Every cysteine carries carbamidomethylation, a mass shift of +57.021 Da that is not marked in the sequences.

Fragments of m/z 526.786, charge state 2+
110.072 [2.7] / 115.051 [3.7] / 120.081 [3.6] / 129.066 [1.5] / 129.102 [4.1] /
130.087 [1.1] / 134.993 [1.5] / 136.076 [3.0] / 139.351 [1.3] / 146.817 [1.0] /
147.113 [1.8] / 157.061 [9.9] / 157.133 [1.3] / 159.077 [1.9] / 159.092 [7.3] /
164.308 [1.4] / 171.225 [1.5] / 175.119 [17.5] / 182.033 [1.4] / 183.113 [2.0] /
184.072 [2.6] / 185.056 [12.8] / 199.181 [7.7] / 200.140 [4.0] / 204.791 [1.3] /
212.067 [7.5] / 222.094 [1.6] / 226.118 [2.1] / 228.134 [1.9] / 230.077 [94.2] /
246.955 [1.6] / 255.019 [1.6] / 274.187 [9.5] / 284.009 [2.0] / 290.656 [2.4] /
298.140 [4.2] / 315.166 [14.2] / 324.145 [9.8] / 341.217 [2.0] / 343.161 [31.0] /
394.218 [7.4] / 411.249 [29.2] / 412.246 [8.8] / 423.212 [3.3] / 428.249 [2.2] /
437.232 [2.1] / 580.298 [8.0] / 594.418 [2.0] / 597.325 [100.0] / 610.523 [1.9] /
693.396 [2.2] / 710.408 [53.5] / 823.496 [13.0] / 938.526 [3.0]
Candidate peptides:
- NN(deam)LIWHVR (high)
- N(deam)NLIWHVR (very low)
Modifications: deamidation on N2; Theoretical neutral mass: 1051.5563 Da; Protein: LIM/homeobox protein Lhx6 (LHX6, Q9UPM6); Residues: 86-93; Stretches of unproven order: none
Matched peaks (first sequence): imm. H (110.07) | imm. W (159.09) | y1 (175.12) | b2-H2O (212.07) | b2 (230.08) | y2 (274.19) | y4-NH3²⁺ (290.66) | a3 (315.17) | int. WH (324.15) | b3 (343.16) | y3-NH3 (394.22) | y3 (411.25) | y6²⁺ (412.25) | int. WHV (423.21) | int. IWH (437.23) | y4-NH3 (580.30) | y4 (597.33) | y5 (710.41) | y6 (823.50) | y7 (938.53)

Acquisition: Sampled organism(s): Homo sapiens. Fragmentation: HCD.